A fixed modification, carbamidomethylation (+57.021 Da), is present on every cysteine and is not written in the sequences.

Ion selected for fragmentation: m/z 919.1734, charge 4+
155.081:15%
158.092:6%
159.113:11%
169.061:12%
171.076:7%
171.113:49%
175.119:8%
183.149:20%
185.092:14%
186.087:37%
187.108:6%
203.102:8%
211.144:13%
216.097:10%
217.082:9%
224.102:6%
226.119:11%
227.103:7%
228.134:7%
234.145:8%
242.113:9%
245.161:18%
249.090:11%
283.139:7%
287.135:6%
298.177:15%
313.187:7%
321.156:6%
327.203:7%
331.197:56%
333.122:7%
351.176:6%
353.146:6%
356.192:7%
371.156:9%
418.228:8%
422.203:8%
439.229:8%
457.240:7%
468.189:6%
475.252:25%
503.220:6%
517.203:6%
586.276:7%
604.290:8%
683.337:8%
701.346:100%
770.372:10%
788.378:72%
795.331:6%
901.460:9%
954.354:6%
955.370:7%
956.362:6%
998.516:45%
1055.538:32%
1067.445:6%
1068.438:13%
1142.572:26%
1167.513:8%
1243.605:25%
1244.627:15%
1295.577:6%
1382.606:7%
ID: GLGQM[Oxidation]TTNADTDGDSYKDKTESVTSGPLSPEGSPSK - strong, 90%
Theoretical neutral mass: 3672.6585 Da | Error: +1.6 ppm | Matched intensity: 79% | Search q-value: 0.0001 | Protein: Beta-adducin (Add2, Q9QYB8) | Position in protein: 664-699 | Observed mass: 3672.664 Da | Order taken from the database: G1-L2, M5-V23, S35-K36
Fragment matches: 155.081 internal-GP | 158.092 internal-GQ-CO | 159.113 internal-SV-CO | 171.113 b(2)+ | 183.149 internal-PL-CO | 185.092 internal-SP | 186.087 internal-GQ | 187.108 internal-SV | 203.102 internal-TT | 211.144 internal-PL | 216.097 internal-TN | 217.082 internal-DT | 224.102 internal-SGP-H2O | 227.103 internal-PE | 228.134 b(3)+ | 234.145 y(2)+ | 242.113 internal-SGP | 249.090 internal-M[Oxidation]T | 287.135 internal-TNA | 298.177 internal-PLS | 313.187 y(3)-H2O+ | 331.197 y(3)+ | 333.122 internal-GQM[Oxidation] | 351.176 y(7)++ | 356.192 b(4)+ | 371.156 internal-SPEG | 418.228 y(4)+ | 439.229 b(5)-CH4SO+ | 457.240 y(5)-H2O+ | 475.252 y(5)+ | 604.290 y(6)+ | 683.337 y(7)-H2O+ | 701.346 y(7)+ | 770.372 y(8)-H2O+ | 788.378 y(8)+ | 901.460 y(9)+ | 998.516 y(10)+ | 1055.538 y(11)+ | 1142.572 y(12)+ | 1243.605 y(13)+

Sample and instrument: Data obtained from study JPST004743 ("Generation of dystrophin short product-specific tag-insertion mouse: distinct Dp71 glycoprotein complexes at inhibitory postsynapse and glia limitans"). Organism of origin: Mus musculus. Anti-HA immunoprecipitation of Dp71 complexes from adult mouse brain tissue; LC-MS/MS on a Q Exactive. The proteins underwent trypsin digestion. Fragment spectra were generated by HCD and measured on Q Exactive.